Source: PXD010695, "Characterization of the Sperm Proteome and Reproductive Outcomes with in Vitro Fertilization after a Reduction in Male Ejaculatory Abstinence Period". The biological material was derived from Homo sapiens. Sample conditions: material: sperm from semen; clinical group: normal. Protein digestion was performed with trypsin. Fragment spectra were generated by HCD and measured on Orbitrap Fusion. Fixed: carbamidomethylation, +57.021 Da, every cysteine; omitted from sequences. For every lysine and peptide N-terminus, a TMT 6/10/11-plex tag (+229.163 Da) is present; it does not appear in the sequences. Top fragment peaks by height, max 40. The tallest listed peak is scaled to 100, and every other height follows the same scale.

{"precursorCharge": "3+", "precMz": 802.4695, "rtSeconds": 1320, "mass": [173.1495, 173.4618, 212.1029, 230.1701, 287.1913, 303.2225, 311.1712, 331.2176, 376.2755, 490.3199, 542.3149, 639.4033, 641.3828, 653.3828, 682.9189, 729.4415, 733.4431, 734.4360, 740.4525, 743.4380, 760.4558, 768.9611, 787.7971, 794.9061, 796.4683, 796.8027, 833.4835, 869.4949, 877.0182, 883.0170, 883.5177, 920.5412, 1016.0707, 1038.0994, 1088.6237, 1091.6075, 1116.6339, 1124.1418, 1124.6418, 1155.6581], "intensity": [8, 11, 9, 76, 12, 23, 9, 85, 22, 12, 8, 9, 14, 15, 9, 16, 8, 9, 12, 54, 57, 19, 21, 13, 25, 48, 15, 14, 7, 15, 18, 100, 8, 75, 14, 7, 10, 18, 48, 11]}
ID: TPNVVEATSKPGLYNK
Chance of being right: 99%
Modifications: only the fixed ones
Elemental formula: C100[13C]12H184N23[15N]3O31
Monoisotopic mass: 2404.3934 Da
Cleavages seen: 12 of 15
Protein match: Dynein axonemal heavy chain 17 (DNAH17, Q9UFH2)
Taxon: Homo sapiens
Stretches of unproven order: P2-N3, P11-L13
Matched peaks:
212.1029 internal PN
230.1701 whole tag
303.2225 a1
311.1712 internal PNV
331.2176 b1
376.2755 y1
490.3199 y2
542.3149 b3
639.4033 y7²⁺
641.3828 b4
653.3828 y3
682.9189 y8²⁺
733.4431 y9²⁺
734.4360 b10-H2O²⁺
740.4525 b5
743.4380 b10²⁺
760.4558 y10-NH3²⁺
768.9611 y10²⁺
796.4683 prec-H2O³⁺
796.8027 prec-NH3³⁺
833.4835 y11²⁺
869.4949 b6
877.0182 b13²⁺
883.0170 y12²⁺
883.5177 y12²⁺ 13C
920.5412 y6
1038.0994 y15²⁺